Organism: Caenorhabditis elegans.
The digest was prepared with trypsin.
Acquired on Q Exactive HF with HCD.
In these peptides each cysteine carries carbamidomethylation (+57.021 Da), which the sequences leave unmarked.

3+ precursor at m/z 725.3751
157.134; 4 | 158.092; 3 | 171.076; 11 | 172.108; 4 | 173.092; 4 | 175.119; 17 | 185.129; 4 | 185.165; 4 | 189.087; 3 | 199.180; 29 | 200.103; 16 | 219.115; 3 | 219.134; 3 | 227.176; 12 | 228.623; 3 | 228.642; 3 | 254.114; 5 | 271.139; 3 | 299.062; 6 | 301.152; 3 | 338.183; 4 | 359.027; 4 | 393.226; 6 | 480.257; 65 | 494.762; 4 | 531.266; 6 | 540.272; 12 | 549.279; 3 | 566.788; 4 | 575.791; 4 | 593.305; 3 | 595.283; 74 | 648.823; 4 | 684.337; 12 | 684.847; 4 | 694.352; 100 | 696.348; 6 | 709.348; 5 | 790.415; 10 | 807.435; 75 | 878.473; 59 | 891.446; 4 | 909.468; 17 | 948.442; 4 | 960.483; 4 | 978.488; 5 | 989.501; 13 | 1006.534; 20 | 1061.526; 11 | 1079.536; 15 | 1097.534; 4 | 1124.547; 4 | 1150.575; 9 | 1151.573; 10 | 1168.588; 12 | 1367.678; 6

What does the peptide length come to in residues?
Its length is 20 residues.

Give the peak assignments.
175.119 -> y1 +R | 393.226 -> y3 +FA | 480.257 -> y4 +S | 595.283 -> y5 +D | 694.352 -> y6 +V | 807.435 -> y7 +L | 878.473 -> y8 +A | 1006.534 -> y9 +Q | 227.176 -> b2 +LI | 709.348 -> b6 | 909.468 -> b8 +VT | 1097.534 -> b10 +ST | 549.279 -> b10(2+) | 1168.588 -> b11 +A | 648.823 -> b12(2+) +Q | 1367.678 -> b13 +A | 684.337 -> b13(2+) | 790.415 -> b15(2+) +LV | 891.446 -> b17(2+) +DS | 158.092 -> y1-NH3 | 989.501 -> y9-NH3 | 494.762 -> y9-H2O(2+) | 978.488 -> b9-H2O | 1079.536 -> b10-H2O | 540.272 -> b10-H2O(2+) | 1150.575 -> b11-H2O | 575.791 -> b11-H2O(2+) | 199.180 -> a2 | 157.134 -> int. AL-CO | 171.076 -> int. TS-H2O | 172.108 -> int. AQ-CO | 173.092 -> int. TA | 185.129 -> int. AL | 189.087 -> int. TS | 200.103 -> int. AQ | 219.115 -> int. FA | 271.139 -> int. AQA | 301.152 -> int. TAQ | 338.183 -> int. HTV | 1151.573 -> b11-H2O+i

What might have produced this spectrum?
LIEDHTVTSTAQALVDSFAR (secure)

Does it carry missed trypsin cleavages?
None present.

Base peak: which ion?
Identity of m/z 694.352: y6 - the last 6 residues (VDSFAR), charge 1+.